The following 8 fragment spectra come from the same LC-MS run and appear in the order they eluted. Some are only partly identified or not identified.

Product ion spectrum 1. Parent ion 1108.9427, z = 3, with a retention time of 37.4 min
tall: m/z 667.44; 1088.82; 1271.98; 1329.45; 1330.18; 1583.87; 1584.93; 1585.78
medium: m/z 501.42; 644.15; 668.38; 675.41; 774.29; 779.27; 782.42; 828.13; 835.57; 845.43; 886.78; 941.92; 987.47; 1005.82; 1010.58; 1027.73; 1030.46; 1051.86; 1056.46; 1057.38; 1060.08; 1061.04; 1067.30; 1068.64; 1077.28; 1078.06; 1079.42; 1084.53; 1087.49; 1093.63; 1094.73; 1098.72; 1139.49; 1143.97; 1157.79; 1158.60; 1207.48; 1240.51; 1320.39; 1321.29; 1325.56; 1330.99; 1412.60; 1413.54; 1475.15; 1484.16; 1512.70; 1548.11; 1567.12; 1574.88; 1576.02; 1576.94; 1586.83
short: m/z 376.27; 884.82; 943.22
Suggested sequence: [+229.1629]-AAESSVAPSREELLGTK[+229.1629]EVEDYQK[+229.1629] as its M+1 isotope
Reliability: 0.99
PTMs: a TMT 6/10/11-plex tag on the N-terminus, a TMT 6/10/11-plex tag on K17 and a TMT 6/10/11-plex tag on K24
Chemical formula: C136[13C]12H242N33[15N]3O49
Intensity explained: 46%
Taxon: Mus musculus
Order taken from the database: A2-E3, P8-E11, E12-L14, G15-K17, Y22-Q23
Interpreted peaks: 376.27 [y1]; 501.42 [b3]; 667.44 [y3]; 668.38 [y3 M+1]; 675.41 [b5]; 774.29 [b6]; 782.42 [y4]; 828.13 [y10 2+]; 835.57 [b14 2+]; 845.43 [b7]; 886.78 [b21 3+]; 941.92 [y21 3+]; 1005.82 [y13 2+]; 1010.58 [y6]; 1061.04 [y14-H2O 2+]; 1139.49 [y7]; 1157.79 [b18 2+]; 1207.48 [b19 2+]; 1240.51 [y17 2+]; 1271.98 [b20 2+]; 1320.39 [b21-H2O 2+]; 1325.56 [y19 2+]; 1329.45 [b21 2+]; 1412.60 [y21 2+]; 1475.15 [b23 2+]; 1512.70 [y23 2+]

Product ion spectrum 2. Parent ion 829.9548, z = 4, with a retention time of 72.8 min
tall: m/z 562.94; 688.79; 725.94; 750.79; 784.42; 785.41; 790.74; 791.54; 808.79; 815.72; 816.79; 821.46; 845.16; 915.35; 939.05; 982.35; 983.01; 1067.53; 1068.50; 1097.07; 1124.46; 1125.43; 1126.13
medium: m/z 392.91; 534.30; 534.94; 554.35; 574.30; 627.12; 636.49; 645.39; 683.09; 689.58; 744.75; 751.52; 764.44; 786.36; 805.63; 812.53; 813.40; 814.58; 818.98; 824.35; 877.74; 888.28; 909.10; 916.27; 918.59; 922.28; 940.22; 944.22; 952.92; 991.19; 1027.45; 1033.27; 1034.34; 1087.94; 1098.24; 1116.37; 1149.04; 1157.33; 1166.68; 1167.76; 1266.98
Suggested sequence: [+229.1629]-QPVPPTALPAHLQPSAQTQGPWPLASSGPR as its M+1 isotope
Reliability: 0.75
Alternatives: [+229.1629]-QPVPPTALPAHLQ[+0.9840]PSAQTQGPWPLASSGPR, 0.05
The extra dalton could be deamidation or an isotope peak.
Taxon: Mus musculus
Interpreted peaks (top candidate): 392.91 [y8 2+]; 534.30 [y10 2+]; 554.35 [b3]; 562.94 [y11 2+]; 574.30 [y6]; 784.42 [y8]; 785.41 [y8 M+1]; 790.74 [b13 2+]; 982.35 [b17 2+]; 1067.53 [y10]; 1097.07 [b19 2+]; 1124.46 [y11]; 1125.43 [b20 2+]; 1266.98 [b22 2+]

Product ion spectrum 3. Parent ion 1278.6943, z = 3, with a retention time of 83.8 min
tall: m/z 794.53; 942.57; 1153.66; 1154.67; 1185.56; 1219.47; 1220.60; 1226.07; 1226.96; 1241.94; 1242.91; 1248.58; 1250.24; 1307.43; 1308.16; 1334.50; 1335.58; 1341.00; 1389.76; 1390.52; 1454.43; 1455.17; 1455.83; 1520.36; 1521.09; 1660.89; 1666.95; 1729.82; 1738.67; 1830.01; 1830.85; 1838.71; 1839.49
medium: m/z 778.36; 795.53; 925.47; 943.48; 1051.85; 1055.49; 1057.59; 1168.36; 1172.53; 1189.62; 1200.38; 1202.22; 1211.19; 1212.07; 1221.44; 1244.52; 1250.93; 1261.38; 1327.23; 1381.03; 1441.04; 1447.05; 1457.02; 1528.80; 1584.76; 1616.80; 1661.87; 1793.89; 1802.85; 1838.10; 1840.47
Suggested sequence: [+229.1629]-TGLYNYYDDEK[+229.1629]EK[+229.1629]LQ[+0.9840]MVEMPLAHK[+229.1629] as its M+1 isotope
Reliability: 0.45
Alternatives: [+229.1629]-TGLYN[+0.9840]YYDDEK[+229.1629]EK[+229.1629]LQMVEMPLAHK[+229.1629] as its M+1 isotope, 0.35; [+229.1629]-TGLYNYYDDEK[+229.1629]EK[+229.1629]LQMVEMPLAHK[+229.1629] as its M+2 isotope, 0.10
The extra dalton could be deamidation or an isotope peak.
Taxon: Mus musculus
Interpreted peaks (top candidate): 778.36 [b5]; 794.53 [y5]; 795.53 [y5 M+1]; 925.47 [y6]; 942.57 [y12 2+]; 1153.66 [y8]; 1168.36 [y23 3+]; 1185.56 [y14 2+]; 1219.47 [b8]; 1250.24 [y15 2+]; 1308.16 [y16 2+]; 1334.50 [b9]; 1335.58 [b9 M+1]; 1341.00 [b16 2+]; 1447.05 [y18 2+]; 1455.17 [b18 2+]; 1520.36 [b19 2+]; 1528.80 [y19 2+]; 1660.89 [b22 2+]; 1666.95 [y21 2+]; 1729.82 [b23 2+]; 1802.85 [b11-H2O]

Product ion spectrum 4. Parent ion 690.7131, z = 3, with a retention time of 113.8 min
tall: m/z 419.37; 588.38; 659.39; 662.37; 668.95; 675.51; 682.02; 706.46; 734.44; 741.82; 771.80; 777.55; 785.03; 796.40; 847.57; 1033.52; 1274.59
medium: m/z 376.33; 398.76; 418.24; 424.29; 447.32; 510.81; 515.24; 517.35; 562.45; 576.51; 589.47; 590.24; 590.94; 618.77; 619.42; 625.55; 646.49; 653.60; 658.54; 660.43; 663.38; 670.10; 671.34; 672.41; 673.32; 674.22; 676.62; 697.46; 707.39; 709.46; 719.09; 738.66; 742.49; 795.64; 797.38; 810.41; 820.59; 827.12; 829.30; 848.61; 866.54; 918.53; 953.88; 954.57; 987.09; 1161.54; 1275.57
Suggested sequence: [+229.1629]-LLYDLADQLHAAVGAS[+27.9949]R
Reliability: 0.85
PTMs: a TMT 6/10/11-plex tag on the N-terminus and formylation on S16
Chemical formula: C89[13C]4H149N24[15N]O28
Intensity explained: 48%
Taxon: Mus musculus
Order taken from the database: L1-Y3, G14-R17
Interpreted peaks: 398.76 [y8 2+]; 418.24 [y4]; 517.35 [y5]; 588.38 [y6]; 589.47 [y6 M+1]; 619.42 [b3]; 659.39 [y7]; 660.43 [y7 M+1]; 668.95 [y13 2+]; 706.46 [b10 2+]; 734.44 [b4]; 741.82 [b11 2+]; 777.55 [b12 2+]; 796.40 [y8]; 797.38 [y8 M+1]; 827.12 [b13 2+]; 847.57 [b5]; 848.61 [b5 M+1]; 918.53 [b6]; 1033.52 [b7]; 1161.54 [b8]; 1274.59 [b9]; 1275.57 [b9 M+1]

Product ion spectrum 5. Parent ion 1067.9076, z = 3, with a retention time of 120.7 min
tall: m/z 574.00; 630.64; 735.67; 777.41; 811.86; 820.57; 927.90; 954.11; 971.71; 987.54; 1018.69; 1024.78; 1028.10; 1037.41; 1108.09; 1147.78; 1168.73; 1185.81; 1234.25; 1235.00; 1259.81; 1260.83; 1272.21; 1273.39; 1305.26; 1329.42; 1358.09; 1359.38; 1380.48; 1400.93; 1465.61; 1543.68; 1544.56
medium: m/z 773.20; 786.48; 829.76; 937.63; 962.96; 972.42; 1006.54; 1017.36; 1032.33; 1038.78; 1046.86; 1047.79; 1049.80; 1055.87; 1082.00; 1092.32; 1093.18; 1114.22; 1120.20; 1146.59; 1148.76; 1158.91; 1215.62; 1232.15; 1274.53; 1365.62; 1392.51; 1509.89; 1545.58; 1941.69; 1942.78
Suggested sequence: [+229.1629]-K[+229.1629]PSVLYLPLTSPVAQMDAC[+125.0477]MAEPR as its M+1 isotope
Reliability: 0.98
PTMs: a TMT 6/10/11-plex tag on the N-terminus, a TMT 6/10/11-plex tag on K1 and N-ethylmaleimide on C19
Chemical formula: C137[13C]8H236N32[15N]2O40S3
Intensity explained: 40%
Taxon: Mus musculus
Order taken from the database: K1-S3, V4-Y6, P8-L9, P12-V13, A14-M16, D17-A18, C19-M20, P23-R24
Interpreted peaks: 574.00 [b6 2+]; 630.64 [b7 2+]; 735.67 [b9 2+]; 786.48 [b10 2+]; 829.76 [b11 2+]; 927.90 [b13 2+]; 954.11 [b14-H2O 2+]; 971.71 [y17 2+]; 1017.36 [y8]; 1028.10 [y18 2+]; 1146.59 [b6]; 1185.81 [b18 2+]; 1215.62 [y21 2+]; 1259.81 [b7]; 1260.83 [b7 M+1]; 1365.62 [b20 2+]; 1400.93 [b21 2+]; 1465.61 [b22 2+]; 1543.68 [y13]; 1544.56 [y13 M+1]; 1941.69 [y17]; 1942.78 [y17 M+1]

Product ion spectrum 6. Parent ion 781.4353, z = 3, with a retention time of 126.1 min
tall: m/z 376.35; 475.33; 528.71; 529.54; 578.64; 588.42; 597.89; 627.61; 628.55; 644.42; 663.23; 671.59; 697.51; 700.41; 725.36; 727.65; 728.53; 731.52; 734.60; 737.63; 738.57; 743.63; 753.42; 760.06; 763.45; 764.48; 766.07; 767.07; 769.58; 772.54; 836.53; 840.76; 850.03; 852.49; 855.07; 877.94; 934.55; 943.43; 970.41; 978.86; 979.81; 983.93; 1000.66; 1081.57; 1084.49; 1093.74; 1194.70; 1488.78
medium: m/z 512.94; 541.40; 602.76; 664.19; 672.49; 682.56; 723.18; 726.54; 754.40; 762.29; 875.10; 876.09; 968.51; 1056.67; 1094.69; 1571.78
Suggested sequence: [+229.1629]-LSTLPSDFC[+125.0477]GLT[+27.9949]HLVK[+229.1629]
Reliability: 0.85
PTMs: a TMT 6/10/11-plex tag on the N-terminus, N-ethylmaleimide on C9, formylation on T12 and a TMT 6/10/11-plex tag on K16
Chemical formula: C101[13C]8H174N22[15N]2O30S
Intensity explained: 34%
Taxon: Mus musculus
Order taken from the database: S2-L4, P5-D7, F8-C9, G10-L11
Interpreted peaks: 376.35 [y1]; 475.33 [y2]; 512.94 [y7 2+]; 588.42 [y3]; 644.42 [b4]; 700.41 [y9 2+]; 725.36 [y4]; 726.54 [y4 M+1]; 836.53 [y5-H2O]; 850.03 [y12 2+]; 877.94 [b13 2+]; 934.55 [b14 2+]; 943.43 [b7]; 983.93 [b15 2+]; 1000.66 [y15 2+]; 1488.78 [b11]

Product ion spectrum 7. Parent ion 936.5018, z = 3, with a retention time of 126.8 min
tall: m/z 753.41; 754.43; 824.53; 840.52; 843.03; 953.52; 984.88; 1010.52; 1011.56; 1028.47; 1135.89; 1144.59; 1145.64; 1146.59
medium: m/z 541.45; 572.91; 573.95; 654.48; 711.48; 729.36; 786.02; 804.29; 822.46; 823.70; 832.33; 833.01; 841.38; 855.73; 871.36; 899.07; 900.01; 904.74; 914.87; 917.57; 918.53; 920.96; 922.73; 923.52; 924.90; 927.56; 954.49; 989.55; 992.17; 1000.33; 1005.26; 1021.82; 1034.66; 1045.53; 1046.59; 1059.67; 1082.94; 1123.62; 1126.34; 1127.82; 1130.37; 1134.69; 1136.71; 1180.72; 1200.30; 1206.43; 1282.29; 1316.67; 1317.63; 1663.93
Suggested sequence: [+229.1629]-ELGAFGLQVPSELGGLGLSNTQ[+0.9840]YAR
Reliability: 0.50
Alternatives: [+229.1629]-ELGAFGLQVPSELGGLGLSN[+0.9840]TQYAR, 0.40
The site of the modification is ambiguous.
Taxon: Mus musculus
Interpreted peaks (top candidate): 729.36 [b12 2+ or b5-H2O]; 753.41 [y6]; 786.02 [b13 2+]; 822.46 [y7-H2O]; 832.33 [y16 2+]; 840.52 [y7]; 841.38 [y7 M+1]; 843.03 [b15 2+]; 917.57 [b7]; 918.53 [b7 M+1]; 953.52 [y8]; 954.49 [y8 M+1]; 984.88 [b18 2+]; 1010.52 [y9]; 1011.56 [y9 M+1]; 1028.47 [b19 2+]; 1045.53 [b8]; 1123.62 [y10]; 1135.89 [b21 2+]; 1144.59 [b9]; 1145.64 [b9 M+1]; 1180.72 [y11]; 1200.30 [b22 2+]; 1663.93 [y16]

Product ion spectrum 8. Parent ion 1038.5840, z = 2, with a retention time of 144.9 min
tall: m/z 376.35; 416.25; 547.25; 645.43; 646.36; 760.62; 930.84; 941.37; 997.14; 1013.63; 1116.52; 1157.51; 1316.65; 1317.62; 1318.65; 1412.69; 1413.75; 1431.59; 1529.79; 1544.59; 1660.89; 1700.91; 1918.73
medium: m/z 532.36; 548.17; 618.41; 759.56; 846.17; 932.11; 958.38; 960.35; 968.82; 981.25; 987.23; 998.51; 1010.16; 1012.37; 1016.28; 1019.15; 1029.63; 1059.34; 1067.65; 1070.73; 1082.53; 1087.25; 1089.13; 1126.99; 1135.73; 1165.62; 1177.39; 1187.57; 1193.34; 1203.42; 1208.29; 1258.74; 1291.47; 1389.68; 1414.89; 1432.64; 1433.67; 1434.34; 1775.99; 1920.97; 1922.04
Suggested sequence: [+229.1629]-ADMVIE[-18.0106]AVFEDLGVK[+229.1629]
Reliability: 0.90
PTMs: a TMT 6/10/11-plex tag on the N-terminus, dehydration on E6 and a TMT 6/10/11-plex tag on K15
Chemical formula: C89[13C]8H156N18[15N]2O27S
Intensity explained: 53%
Taxon: Mus musculus
Order taken from the database: E6-A7, V8-F9, G13-V14
Interpreted peaks: 376.35 [y1]; 416.25 [b2]; 532.36 [y3]; 547.25 [b3]; 548.17 [b3 M+1]; 618.41 [a4]; 645.43 [y4]; 646.36 [b4]; 759.56 [b5]; 760.62 [y5]; 941.37 [b7]; 1029.63 [p-H2O 2+]; 1135.73 [y8]; 1187.57 [b9]; 1316.65 [b10]; 1317.62 [y10]; 1318.65 [y10 M+1]; 1431.59 [b11]; 1432.64 [b11 M+1]; 1529.79 [y12]; 1544.59 [b12]; 1660.89 [y13]; 1700.91 [b14]; 1775.99 [y14]

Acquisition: Organism of origin: Mus musculus. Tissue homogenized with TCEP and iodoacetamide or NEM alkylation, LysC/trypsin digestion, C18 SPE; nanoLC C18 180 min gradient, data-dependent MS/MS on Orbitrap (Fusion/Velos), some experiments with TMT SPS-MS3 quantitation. Digest: trypsin. The peptide ions were fragmented by CID; the mass spectrometer was LTQ Orbitrap Velos. Fragment masses are of low resolution, good to about 0.5 m/z.